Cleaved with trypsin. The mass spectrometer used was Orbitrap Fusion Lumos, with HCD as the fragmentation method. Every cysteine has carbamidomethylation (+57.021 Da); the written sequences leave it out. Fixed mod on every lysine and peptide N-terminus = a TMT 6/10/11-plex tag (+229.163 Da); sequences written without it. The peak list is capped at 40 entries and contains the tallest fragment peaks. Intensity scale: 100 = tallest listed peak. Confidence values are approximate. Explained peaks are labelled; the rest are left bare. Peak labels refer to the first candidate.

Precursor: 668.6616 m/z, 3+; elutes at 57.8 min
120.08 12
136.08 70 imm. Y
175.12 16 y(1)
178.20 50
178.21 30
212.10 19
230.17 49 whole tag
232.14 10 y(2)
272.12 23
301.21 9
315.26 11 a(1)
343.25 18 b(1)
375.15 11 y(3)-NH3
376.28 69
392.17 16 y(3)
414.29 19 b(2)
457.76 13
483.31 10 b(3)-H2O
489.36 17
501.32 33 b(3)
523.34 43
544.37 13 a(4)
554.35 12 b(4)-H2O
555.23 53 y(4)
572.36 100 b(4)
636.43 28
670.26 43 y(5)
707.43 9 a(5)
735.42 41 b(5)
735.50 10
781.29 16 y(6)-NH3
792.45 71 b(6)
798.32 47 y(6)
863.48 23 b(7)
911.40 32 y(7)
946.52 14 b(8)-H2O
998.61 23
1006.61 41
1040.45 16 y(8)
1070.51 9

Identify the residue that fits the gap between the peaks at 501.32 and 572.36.
That is a gap of 71.04, so it matches alanine (A) (residue mass 71.04).

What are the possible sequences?
LASAYGATELQDYCGR
Confidence: 0.99

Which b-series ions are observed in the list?
b1, b2, b3, b4, b5, b6 and b7.

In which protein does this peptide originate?
Galectin-3-binding protein (Lgals3bp, Q07797), residues 230 to 245.